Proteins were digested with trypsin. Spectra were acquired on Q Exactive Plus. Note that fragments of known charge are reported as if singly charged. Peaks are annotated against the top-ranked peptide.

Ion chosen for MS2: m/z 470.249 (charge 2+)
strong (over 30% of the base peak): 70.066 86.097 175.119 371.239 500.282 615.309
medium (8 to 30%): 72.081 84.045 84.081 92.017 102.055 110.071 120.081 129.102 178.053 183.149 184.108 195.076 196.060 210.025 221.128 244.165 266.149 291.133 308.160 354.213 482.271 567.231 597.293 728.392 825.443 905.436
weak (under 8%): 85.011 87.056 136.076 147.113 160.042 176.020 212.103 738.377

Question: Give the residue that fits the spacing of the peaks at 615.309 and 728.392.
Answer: The two peaks differ by 113.083; this matches leucine or isoleucine (L/I), residue mass 113.084.

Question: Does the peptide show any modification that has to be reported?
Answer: No, none to report.

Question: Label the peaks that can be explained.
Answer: y1 +R at 175.12, y3 +PV at 371.24, y4 +E at 500.28, y5 +D at 615.31, y5(2+) at 308.16, y6 +L at 728.39, y7 +P at 825.44, b2 +NP at 212.10, y3-17 at 354.21, y4-18 at 482.27, y5-18 at 597.29, b2-17 at 195.08, a1 at 87.06, a2 at 184.11, imm. P at 70.07, imm. V at 72.08, imm. E-18 at 84.05, imm. L/I at 86.10, imm. E at 102.06

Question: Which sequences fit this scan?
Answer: NPLDEPVR
Confidence: firm
Could also be: none

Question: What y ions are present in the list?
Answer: y1, y3, y4, y5, y6 and y7.

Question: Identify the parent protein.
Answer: Protein-glutamine gamma-glutamyltransferase E (TGM3, Q08188), residues 619 to 626.

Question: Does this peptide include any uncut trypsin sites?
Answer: It has none.